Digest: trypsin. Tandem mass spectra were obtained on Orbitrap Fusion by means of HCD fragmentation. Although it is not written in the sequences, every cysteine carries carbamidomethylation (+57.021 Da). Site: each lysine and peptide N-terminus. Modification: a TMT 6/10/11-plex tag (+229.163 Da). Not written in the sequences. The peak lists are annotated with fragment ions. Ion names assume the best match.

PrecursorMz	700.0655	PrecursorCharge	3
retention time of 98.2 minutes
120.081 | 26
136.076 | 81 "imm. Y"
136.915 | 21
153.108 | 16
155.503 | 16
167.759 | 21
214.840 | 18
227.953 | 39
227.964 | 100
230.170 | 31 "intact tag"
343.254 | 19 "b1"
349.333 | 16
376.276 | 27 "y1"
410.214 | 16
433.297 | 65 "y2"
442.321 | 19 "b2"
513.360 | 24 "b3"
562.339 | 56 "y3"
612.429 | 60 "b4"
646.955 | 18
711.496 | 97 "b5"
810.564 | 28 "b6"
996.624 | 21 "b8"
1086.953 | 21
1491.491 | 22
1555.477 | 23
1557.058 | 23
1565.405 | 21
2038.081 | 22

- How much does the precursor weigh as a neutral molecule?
  2097.175 Da, the result of (m/z minus 1.00728) times 3.

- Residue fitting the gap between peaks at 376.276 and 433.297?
  The residue matching the gap of 57.021 is glycine (G), residue mass 57.021.

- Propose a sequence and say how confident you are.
  LVAVVVGEYDYVEGK, probability 99%

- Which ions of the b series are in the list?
  b1, b2, b3, b4, b5, b6 and b8.

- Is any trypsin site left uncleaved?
  No, none.